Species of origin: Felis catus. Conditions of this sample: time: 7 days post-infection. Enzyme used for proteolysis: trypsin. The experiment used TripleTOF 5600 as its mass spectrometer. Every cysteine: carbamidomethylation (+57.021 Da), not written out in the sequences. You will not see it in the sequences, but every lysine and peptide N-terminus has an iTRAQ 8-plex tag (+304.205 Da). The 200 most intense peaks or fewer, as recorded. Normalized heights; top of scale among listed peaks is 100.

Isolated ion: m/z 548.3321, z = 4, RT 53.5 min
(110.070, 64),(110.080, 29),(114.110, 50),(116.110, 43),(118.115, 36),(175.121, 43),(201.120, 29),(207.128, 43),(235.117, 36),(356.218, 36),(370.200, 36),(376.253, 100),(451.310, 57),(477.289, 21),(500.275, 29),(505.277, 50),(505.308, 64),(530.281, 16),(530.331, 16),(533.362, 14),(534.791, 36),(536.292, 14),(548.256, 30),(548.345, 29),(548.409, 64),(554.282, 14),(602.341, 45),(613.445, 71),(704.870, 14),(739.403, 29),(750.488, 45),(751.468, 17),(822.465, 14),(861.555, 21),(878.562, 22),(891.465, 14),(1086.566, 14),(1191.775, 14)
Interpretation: AEPHFLSILQHLLLVR, firm
Modified residues: only the fixed ones | Chemical formula: C96[13C]7H168N27[15N]O24 | Error: +0.1 ppm | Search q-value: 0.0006 | Species: Felis catus | Observed mass: 2189.299 Da | Stretches of unproven order: E2-P3, F5-L6, S7-L9, L12-V15
Fragment annotation: 175.121 = y1, 613.445 = y5, 750.488 = y6, 878.562 = y7, 1191.775 = y10, 530.331 = y13^3, 376.253 = b1, 602.341 = b3, 739.403 = b4, 370.200 = b4^2, 500.275 = b6^2, 534.791 = b7-18^2, 477.289 = a2, 110.070 = immonium H, 114.110 = tag reporter, 116.110 = tag reporter, 118.115 = tag reporter